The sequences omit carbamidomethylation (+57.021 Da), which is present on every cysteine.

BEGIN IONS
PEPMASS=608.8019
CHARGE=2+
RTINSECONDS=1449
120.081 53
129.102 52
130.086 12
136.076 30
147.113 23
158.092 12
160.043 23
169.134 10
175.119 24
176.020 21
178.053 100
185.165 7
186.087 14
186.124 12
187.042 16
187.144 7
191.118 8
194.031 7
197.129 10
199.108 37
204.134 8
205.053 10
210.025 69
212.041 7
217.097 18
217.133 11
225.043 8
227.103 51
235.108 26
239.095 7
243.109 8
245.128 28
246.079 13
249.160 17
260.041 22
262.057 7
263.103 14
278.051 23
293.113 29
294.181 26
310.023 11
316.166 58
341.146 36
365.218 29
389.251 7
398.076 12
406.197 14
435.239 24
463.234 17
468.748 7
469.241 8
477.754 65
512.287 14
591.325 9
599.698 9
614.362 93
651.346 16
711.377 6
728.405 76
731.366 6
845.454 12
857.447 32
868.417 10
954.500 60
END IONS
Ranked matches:
* FDPENPQTLR [99%]
Elemental formula: C53H81N15O18; Calculated mass: 1215.5884 Da; Share of listed intensity explained: 34%; Source protein: RNA-binding protein with multiple splicing 2 (RBPMS2, Q6ZRY4); Residues: 93-102; Taxon: Homo sapiens; Measured neutral mass: 1215.589 Da; Order taken from the database: F1-D2, P6-Q7, T8-L9
Fragment annotation: y1 = 175.119, y3 = 389.251, y5 = 614.362, y6 = 728.405, y7 = 857.447, y8 = 954.500, y8²⁺ = 477.754, b2 = 263.103, y1-NH3 = 158.092, y6-NH3 = 711.377, y8-H2O²⁺ = 468.748, y8-NH3²⁺ = 469.241, a2 = 235.108, int. PEN = 341.146, immonium F = 120.081

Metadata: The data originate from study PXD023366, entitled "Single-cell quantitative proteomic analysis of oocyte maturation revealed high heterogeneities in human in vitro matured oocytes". In terms of species, the sample is from Homo sapiens. Conditions of this sample: material: oocyte (single cell); time: germinal vesicle stage; treatment: none (immature). Digestion of the proteins employed trypsin. Data were collected with HCD fragmentation on Q Exactive HF.